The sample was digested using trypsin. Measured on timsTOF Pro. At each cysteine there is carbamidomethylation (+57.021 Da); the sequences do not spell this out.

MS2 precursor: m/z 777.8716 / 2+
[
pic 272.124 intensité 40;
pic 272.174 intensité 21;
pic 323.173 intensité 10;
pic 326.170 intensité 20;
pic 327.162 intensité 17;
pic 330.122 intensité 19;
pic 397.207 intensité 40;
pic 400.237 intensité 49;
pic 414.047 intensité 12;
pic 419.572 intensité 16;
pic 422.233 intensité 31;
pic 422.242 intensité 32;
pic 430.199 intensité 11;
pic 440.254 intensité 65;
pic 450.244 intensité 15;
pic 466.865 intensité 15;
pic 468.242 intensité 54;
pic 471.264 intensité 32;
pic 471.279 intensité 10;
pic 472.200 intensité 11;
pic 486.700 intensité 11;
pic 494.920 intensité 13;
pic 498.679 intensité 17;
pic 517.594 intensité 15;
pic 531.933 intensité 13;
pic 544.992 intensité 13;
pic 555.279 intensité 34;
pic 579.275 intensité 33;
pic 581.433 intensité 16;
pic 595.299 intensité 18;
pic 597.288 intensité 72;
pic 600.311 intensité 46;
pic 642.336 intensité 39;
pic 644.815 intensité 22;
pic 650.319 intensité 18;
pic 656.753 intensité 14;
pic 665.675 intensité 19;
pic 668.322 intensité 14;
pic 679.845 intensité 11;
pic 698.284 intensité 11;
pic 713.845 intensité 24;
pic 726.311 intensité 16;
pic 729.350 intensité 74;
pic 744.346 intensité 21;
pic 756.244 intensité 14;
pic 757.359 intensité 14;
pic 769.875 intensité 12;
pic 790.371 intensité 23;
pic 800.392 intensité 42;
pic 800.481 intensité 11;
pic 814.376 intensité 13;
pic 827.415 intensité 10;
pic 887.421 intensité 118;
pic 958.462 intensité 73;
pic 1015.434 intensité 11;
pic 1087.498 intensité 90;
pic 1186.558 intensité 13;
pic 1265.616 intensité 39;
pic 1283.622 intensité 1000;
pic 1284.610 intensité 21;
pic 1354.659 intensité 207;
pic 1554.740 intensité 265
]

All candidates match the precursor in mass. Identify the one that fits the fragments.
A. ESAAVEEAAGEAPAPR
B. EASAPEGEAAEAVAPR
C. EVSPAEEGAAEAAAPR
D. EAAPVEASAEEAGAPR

D
b and y ion matches: 2 for A, 2 for B, 1 for C and 16 for D.

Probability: 0.99
Fragment matches: 272.174 y2, 400.237 y4, 471.264 y5, 600.311 y6, 729.350 y7, 800.392 y8, 887.421 y9, 958.462 y10, 1087.498 y11, 1186.558 y12, 1283.622 y13, 1354.659 y14, 272.124 b3, 468.242 b5, 597.288 b6, 668.322 b7, 1265.616 y13-H2O, 579.275 b6-H2O, 650.319 b7-H2O, 1554.740 precursor, 326.170 int PVE, 397.207 int APVE, 555.279 int PVEASA